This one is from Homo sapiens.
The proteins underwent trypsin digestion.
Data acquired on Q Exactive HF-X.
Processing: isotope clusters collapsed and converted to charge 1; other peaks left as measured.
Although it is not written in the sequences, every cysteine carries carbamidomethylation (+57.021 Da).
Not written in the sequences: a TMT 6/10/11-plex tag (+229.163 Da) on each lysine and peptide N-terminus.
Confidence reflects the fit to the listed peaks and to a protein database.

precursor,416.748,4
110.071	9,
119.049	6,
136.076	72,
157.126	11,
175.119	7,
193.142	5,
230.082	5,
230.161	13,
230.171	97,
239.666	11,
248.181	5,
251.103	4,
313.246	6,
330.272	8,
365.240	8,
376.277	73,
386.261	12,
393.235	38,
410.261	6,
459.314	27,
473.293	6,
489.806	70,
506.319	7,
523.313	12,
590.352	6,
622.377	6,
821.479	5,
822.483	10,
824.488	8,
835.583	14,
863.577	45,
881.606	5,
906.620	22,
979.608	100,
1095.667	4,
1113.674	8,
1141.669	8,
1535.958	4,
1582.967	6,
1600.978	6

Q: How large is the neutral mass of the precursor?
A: Result 1662.963 Da; calc: (m/z − 1.00728) × 4.

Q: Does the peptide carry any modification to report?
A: Yep: oxidation on M6.

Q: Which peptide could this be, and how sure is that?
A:
- YIKDYM[Oxidation]K	confident

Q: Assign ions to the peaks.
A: 136.076 (immonium Y), 230.171 (tag ion), 365.240 (a_1+), 376.277 (y_1+), 393.235 (b_1+), 459.314 (y_2-CH4SO+), 473.293 (internal KD), 489.806 (b_4++), 506.319 (b_2+), 523.313 (y_2+), 622.377 (y_3-CH4SO+), 835.583 (a_3+), 863.577 (b_3+), 1113.674 (a_5+), 1141.669 (b_5+)

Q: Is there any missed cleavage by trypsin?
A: 1 missed, following K3.

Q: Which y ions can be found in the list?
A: y1 and y2.

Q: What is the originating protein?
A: Translationally-controlled tumor protein (TPT1, P13693), residues 91 to 97 (shared; other genes: 1).